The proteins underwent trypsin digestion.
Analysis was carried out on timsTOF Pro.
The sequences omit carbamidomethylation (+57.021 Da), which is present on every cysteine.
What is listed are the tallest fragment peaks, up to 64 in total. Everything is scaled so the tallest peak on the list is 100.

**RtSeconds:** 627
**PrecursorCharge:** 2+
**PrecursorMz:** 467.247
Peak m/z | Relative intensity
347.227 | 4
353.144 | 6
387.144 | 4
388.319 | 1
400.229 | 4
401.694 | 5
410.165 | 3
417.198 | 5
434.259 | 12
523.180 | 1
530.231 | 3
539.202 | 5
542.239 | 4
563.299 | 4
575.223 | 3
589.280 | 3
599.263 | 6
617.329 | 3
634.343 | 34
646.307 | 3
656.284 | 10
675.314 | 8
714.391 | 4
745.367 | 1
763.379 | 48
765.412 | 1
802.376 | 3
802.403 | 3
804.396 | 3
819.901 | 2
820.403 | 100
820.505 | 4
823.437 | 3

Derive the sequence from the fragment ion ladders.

The precursor at m/z 467.247, charge 2+, has a neutral mass of 932.479 Da.

y series read C-terminus first; origin at water plus a proton (19.018):
y ion 347.227: +328.209 = a stretch of undetermined residues
y ion 434.259: +87.032 = S
y ion 563.299: +129.040 = E
y ion 634.343: +71.044 = A
y ion 763.379: +129.036 = E
y ion 820.403: +57.024 = G
Subtract the last y ion from the whole peptide (MH+): 113.08 = L/I

So far the sequence reads LGEAES<328.209>, with masses in place of the unread parts. I and L are not distinguished.

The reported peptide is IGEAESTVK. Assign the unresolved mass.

328.209 = TVK (calculated 328.211)
Peptide mass: 932.481 Da (calculated).

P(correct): 0.99
Fragment annotation:
820.403 → y8
763.379 → y7
634.343 → y6
434.259 → y4
417.198 → internal ESTV
401.694 → y8-H2O^2
347.227 → y3
563.299 → y5
745.367 → y7-H2O